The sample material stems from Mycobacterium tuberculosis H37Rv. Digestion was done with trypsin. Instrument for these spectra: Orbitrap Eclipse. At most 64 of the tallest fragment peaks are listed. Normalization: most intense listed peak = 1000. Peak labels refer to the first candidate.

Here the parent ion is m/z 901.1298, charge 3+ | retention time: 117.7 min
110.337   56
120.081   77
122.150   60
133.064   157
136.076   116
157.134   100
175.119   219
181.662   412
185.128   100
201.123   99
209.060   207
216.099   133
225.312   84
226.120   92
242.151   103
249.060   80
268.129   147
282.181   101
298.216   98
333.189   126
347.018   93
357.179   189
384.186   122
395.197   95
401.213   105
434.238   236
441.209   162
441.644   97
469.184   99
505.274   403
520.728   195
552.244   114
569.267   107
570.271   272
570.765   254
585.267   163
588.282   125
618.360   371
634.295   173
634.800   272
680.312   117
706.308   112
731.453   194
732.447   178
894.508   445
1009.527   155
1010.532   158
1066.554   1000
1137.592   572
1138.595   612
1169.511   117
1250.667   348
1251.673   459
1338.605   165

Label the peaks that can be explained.
* 175.119 = y1
* 333.189 = y3
* 434.238 = y4
* 505.274 = y5
* 618.360 = y6
* 731.453 = y7
* 894.508 = y8
* 1009.527 = y9
* 1066.554 = y10
* 1137.592 = y11
* 1250.667 = y12
* 226.120 = b3
* 384.186 = b5
* 569.267 = b7
* 1338.605 = b14
* 552.244 = b7-NH3
* 680.312 = b8-NH3
* 157.134 = int AI-CO
* 185.128 = int AI
* 242.151 = int LAG
* 357.179 = int LAGD
* 441.209 = int PSANA
* 136.076 = immonium Y
* 1010.532 = y9 13C
* 1138.595 = y11 13C
* 1251.673 = y12 13C

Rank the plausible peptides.
GAPSANAQWGNNVAILAGDYLLATASR
P(correct): 0.99
Other contenders: n/a

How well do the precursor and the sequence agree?
The calculated m/z comes out at 901.1279, for an error of +2.1 ppm.